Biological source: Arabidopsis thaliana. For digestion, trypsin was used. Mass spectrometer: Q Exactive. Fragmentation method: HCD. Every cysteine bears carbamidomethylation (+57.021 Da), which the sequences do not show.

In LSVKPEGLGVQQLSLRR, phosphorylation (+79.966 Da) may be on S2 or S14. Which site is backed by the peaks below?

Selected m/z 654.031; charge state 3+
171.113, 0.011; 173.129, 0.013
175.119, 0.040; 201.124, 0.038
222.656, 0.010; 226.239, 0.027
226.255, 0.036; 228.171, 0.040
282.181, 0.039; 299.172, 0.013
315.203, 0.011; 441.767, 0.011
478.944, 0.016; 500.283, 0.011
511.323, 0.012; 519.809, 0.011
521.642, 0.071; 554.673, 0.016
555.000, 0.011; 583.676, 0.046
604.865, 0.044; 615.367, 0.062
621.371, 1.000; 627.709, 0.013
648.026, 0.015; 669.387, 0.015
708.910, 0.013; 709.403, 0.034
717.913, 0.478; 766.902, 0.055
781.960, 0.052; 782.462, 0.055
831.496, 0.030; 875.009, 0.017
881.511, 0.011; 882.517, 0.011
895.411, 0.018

It sits on S14: LSVKPEGLGVQQLS(+79.97)LRR. Checked against b2 at 201.124, y13 2+ at 766.902 and b9 at 881.511: S14 fits, no fit for S2.

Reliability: very strong, 99%
Peaks accounted for: parent-H3PO4 3+ 621.371, y13-H3PO4 2+ 717.913, y13 2+ 766.902, y14-H3PO4 2+ isotope 782.462, y14-H3PO4 2+ 781.960, y11-H3PO4 2+ 604.865, internal VK 228.171, y1 175.119, b3-H2O 282.181, b2 201.124, y15-H3PO4 2+ 831.496, y16-H3PO4 2+ 875.009, parent-H2O 3+ 648.026, y12-H3PO4 2+ 669.387, a2 173.129, internal GL 171.113, b9 isotope 882.517, y7-H3PO4 2+ 441.767, y9-H3PO4 2+ 519.809, b9 881.511, internal SVK 315.203, y3 2+ 222.656